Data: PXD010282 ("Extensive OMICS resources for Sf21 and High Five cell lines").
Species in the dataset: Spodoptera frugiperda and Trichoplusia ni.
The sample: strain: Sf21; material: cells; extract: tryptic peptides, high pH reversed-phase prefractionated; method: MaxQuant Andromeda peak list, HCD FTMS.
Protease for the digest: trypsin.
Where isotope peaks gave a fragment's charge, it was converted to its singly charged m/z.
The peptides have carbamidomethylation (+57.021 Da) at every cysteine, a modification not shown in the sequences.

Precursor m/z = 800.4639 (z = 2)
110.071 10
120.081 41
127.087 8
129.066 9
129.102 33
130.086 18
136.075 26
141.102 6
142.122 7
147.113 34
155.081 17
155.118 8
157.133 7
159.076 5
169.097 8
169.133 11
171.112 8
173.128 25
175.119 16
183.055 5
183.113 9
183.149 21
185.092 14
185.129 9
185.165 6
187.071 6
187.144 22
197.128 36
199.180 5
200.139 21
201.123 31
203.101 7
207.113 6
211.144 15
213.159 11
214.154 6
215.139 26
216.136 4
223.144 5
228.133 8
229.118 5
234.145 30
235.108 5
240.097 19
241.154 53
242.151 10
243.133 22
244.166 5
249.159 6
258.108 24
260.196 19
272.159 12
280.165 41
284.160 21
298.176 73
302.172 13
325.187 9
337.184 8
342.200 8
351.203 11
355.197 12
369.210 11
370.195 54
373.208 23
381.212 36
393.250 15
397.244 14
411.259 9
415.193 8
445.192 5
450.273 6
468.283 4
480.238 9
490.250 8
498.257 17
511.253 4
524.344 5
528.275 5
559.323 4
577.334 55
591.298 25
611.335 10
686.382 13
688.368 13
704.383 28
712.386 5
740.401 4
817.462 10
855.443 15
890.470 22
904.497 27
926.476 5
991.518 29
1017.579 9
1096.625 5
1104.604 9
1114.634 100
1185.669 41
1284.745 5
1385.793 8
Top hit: ITTVAPLSILTDDLK, probability 0.99
Formula: C72H126N16O24 | Calculated mass: 1598.9131 Da | Precursor mass error: +0.1 ppm | Bonds covered: 12 of 14 | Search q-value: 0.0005 | Precursor neutral mass: 1598.913 Da | Order taken from the database: I1-T2
Marked peaks: y10 (1114.634) | b3-H2O (298.176) | y11 (1185.669) | b2-H2O (197.128) | y1 (147.113) | y1-H2O (129.102) | y6 (704.383) | y8 (904.497) | b2 (215.139) | y5 (591.298) | internal TTVA (373.208) | a2 (187.144) | internal TTV-H2O (284.160) | y2 (260.196) | y1-NH3 (130.086) | b4-H2O (397.244) | internal TTV (302.172) | internal TVA (272.159) | internal TVAP (369.210) | y7 (817.462) | internal PLSI (411.259) | y9 (1017.579) | y4 (490.250) | y13 (1385.793) | internal LTDD (445.192) | y10-H2O (1096.625) | internal PLSIL (524.344) | y12 (1284.745) | b5-H2O (468.283)